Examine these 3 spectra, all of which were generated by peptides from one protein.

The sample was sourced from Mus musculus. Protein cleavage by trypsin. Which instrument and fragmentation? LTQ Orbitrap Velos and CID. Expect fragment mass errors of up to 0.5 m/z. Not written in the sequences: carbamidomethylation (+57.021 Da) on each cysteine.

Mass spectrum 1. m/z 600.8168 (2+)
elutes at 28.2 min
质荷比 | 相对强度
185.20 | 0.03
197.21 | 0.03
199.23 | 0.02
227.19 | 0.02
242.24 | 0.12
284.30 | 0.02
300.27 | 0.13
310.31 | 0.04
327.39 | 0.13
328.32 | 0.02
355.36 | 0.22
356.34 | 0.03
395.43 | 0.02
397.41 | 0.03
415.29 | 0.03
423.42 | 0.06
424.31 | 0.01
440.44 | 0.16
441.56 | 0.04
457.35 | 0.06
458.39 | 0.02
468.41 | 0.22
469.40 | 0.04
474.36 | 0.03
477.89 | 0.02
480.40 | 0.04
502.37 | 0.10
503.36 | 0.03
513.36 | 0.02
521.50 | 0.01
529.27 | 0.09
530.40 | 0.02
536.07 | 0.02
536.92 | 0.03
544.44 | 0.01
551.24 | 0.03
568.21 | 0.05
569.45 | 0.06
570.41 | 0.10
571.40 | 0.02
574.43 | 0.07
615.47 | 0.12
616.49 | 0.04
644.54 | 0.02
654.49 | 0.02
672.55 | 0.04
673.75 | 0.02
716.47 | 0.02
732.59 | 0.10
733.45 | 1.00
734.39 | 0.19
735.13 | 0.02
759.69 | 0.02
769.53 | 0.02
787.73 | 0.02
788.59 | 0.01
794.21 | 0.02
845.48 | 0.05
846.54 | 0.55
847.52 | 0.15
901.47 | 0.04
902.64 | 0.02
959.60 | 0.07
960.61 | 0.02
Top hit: AGLILFGNDDR(+10) (confident)
Fragment ions:
185.20 → y1
300.27 → y2
415.29 → y3
529.27 → y4
733.45 → y6
846.54 → y7
959.60 → y8
480.40 → y8++
536.92 → y9++
242.24 → b3
355.36 → b4
468.41 → b5
615.47 → b6
672.55 → b7
901.47 → b9
716.47 → y6-NH3
654.49 → b7-H2O
327.39 → a4
440.44 → a5
356.34 → b4 13C
469.40 → b5 13C
530.40 → y4 13C
616.49 → b6 13C
734.39 → y6 13C
847.52 → y7 13C
902.64 → b9 13C
960.61 → y8 13C

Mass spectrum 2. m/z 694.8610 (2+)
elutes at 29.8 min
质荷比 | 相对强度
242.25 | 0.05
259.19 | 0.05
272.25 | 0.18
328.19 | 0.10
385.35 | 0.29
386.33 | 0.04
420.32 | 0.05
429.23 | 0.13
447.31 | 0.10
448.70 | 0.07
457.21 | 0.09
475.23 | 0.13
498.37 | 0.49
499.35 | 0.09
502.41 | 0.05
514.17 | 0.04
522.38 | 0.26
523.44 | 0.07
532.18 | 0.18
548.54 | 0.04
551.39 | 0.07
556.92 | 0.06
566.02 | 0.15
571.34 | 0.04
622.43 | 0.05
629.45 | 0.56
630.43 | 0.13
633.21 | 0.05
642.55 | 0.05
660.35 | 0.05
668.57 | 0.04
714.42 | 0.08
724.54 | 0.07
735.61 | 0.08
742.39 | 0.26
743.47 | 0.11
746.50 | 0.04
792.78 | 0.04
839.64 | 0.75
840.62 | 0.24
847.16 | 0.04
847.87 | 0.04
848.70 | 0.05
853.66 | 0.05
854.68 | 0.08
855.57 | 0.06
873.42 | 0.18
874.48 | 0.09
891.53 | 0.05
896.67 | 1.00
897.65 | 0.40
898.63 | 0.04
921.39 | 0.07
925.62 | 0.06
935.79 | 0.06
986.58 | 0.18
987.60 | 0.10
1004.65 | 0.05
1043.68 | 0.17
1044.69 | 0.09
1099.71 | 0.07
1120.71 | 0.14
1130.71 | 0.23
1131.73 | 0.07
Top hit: EESFGPIMIISR(+10) (confident)
Fragment ions:
272.25 → y2
385.35 → y3
498.37 → y4
629.45 → y5
839.64 → y7
420.32 → y7++
896.67 → y8
1043.68 → y9
1130.71 → y10
566.02 → y10++
259.19 → b2
891.53 → b8
1004.65 → b9
724.54 → y6-H2O
328.19 → b3-H2O
475.23 → b4-H2O
532.18 → b5-H2O
873.42 → b8-H2O
986.58 → b9-H2O
1099.71 → b10-H2O
522.38 → y9++ or a5
742.39 → b7-H2O or y6
386.33 → y3 13C
499.35 → y4 13C
840.62 → y7 13C
874.48 → b8-H2O 13C
897.65 → y8 13C
987.60 → b9-H2O 13C
1044.69 → y9 13C
1131.73 → y10 13C

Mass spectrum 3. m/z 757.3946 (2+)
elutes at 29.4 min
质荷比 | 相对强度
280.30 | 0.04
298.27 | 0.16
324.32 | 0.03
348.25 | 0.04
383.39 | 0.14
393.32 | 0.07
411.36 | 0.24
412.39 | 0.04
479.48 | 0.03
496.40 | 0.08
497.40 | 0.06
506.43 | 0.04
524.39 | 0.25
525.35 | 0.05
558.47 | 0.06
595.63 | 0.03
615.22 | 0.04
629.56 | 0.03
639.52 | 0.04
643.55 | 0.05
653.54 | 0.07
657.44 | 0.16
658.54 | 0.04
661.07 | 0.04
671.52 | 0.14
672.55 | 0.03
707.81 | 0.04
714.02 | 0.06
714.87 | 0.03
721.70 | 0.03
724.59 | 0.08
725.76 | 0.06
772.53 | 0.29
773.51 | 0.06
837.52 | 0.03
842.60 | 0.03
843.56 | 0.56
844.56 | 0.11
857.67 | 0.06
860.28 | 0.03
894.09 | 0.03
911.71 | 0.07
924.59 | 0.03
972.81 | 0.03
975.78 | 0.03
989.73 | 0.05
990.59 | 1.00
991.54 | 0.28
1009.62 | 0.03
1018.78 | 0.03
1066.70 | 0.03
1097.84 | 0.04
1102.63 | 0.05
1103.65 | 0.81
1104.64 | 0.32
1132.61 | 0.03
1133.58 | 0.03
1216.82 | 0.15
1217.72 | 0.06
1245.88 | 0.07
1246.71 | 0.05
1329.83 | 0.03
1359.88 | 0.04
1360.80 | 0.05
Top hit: SPLIIFADCDLNK(+8) (confident)
Fragment ions:
497.40 → y4
657.44 → y5
772.53 → y6
843.56 → y7
990.59 → y8
1103.65 → y9
1216.82 → y10
1329.83 → y11
714.02 → y12++
298.27 → b3
411.36 → b4
524.39 → b5
671.52 → b6
857.67 → b8
1132.61 → b10
1359.88 → b12
479.48 → y4-H2O
280.30 → b3-H2O
393.32 → b4-H2O
506.43 → b5-H2O
653.54 → b6-H2O
724.59 → b7-H2O
383.39 → a4
643.55 → a6
412.39 → b4 13C
525.35 → b5 13C
658.54 → y5 13C
672.55 → b6 13C
773.51 → y6 13C
844.56 → y7 13C
991.54 → y8 13C
1104.64 → y9 13C

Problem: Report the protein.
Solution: Cytosolic 10-formyltetrahydrofolate dehydrogenase (Aldh1l1, Q8R0Y6).

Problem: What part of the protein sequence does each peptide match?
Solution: AGLILFGNDDR (275-285), SPLIIFADCDLNK (678-690), EESFGPIMIISR (803-814).

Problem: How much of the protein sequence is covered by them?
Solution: They cover 36 of 902 residues (4%).